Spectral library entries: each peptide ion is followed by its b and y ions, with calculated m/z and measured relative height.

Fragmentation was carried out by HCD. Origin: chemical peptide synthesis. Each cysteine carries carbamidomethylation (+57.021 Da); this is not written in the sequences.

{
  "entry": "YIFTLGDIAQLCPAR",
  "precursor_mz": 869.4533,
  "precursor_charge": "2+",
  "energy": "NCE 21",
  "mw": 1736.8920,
  "mz": [175.1190, 277.1547, 343.2088, 424.2231, 503.2395, 525.2708, 616.3235, 638.3548, 731.3796, 744.3821, 815.4193, 923.4873, 928.5033, 994.5244, 1043.5303, 1100.5518, 1213.6357, 1314.6835, 1461.7518],
  "rel": [12, 19, 44, 6, 44, 19, 19, 12, 38, 38, 44, 19, 12, 12, 12, 100, 19, 12, 12],
  "annotation": ["y1", "b2", "y3", "b3", "y4", "b4", "y5", "b5", "y13++", "y6", "y7", "b8", "y8", "b9", "y9", "y10", "y11", "y12", "y13"]
}

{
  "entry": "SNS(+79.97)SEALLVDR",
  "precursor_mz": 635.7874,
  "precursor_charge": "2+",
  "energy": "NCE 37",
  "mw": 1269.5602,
  "mz": [175.1190, 202.0822, 290.1459, 369.0806, 389.2143, 502.2984, 615.3824, 686.4196, 815.4622, 902.4942, 1069.4926],
  "rel": [53, 27, 23, 5, 42, 69, 62, 100, 39, 38, 3],
  "annotation": ["y1", "b2", "y2", "b3", "y3", "y4", "y5", "y6", "y7", "y8", "y9"]
}

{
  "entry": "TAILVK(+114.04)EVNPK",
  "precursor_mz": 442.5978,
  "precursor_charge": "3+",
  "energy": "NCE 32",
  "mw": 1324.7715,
  "mz": [147.1128, 173.0921, 244.1656, 286.1761, 358.2085, 399.2602, 414.7323, 457.2769, 464.2665, 498.3286, 520.8086, 577.3506, 586.3195, 828.4574, 927.5258, 1040.6099],
  "rel": [14, 98, 100, 55, 57, 20, 30, 46, 56, 4, 26, 6, 96, 69, 44, 16],
  "annotation": ["y1", "b2", "y2", "b3", "y3", "b4", "y6++", "y4", "y7++", "b5", "y8++", "y9++", "y5", "y6", "y7", "y8"]
}

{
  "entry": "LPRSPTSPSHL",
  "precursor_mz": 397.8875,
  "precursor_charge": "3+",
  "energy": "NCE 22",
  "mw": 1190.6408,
  "mz": [132.1019, 227.1264, 269.1608, 270.6425, 276.1686, 326.6925, 370.2085, 453.2456, 491.2592, 530.7803, 539.7856, 540.2776, 641.3253, 652.3777, 739.4097],
  "rel": [4, 7, 3, 4, 2, 9, 4, 21, 5, 13, 100, 69, 2, 4, 3],
  "annotation": ["y1", "y4++", "y2", "y5++", "b5++", "b6++", "b7++", "y4", "y9++", "b10++", "y10++", "y5", "y6", "b6", "b7"]
}

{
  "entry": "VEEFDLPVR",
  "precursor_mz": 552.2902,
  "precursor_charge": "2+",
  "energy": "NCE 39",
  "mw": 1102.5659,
  "mz": [175.1190, 229.1183, 274.1874, 358.1609, 371.2401, 484.3242, 505.2293, 599.3511, 746.4196, 875.4622, 1004.5048],
  "rel": [24, 63, 4, 10, 60, 100, 1, 36, 37, 63, 23],
  "annotation": ["y1", "b2", "y2", "b3", "y3", "y4", "b4", "y5", "y6", "y7", "y8"]
}

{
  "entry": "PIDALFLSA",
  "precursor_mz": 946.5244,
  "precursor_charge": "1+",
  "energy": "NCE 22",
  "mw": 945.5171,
  "mz": [211.1441, 290.1711, 326.1711, 397.2082, 437.2395, 510.2922, 550.3235, 621.3607, 657.3607, 736.3876, 770.4447, 857.4767],
  "rel": [2, 1, 14, 26, 2, 55, 3, 2, 100, 2, 95, 51],
  "annotation": ["b2", "y3", "b3", "b4", "y4", "b5", "y5", "y6", "b6", "y7", "b7", "b8"]
}

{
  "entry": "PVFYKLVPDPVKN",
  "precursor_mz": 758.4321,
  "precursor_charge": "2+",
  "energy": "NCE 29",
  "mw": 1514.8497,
  "mz": [133.0608, 197.1284, 261.1557, 344.1969, 457.2769, 507.2602, 578.8237, 635.3552, 660.3715, 669.3566, 748.4392, 768.4250, 847.5076, 881.5091, 1059.5874, 1172.6674, 1255.7085, 1319.7358],
  "rel": [10, 53, 92, 51, 100, 12, 22, 24, 19, 54, 48, 20, 96, 32, 48, 22, 36, 25],
  "annotation": ["y1", "b2", "y2", "b3", "y4", "b4", "b10++", "b5", "y11++", "y6", "b6", "y7", "b7", "y8", "b9", "y10", "b11", "y11"]
}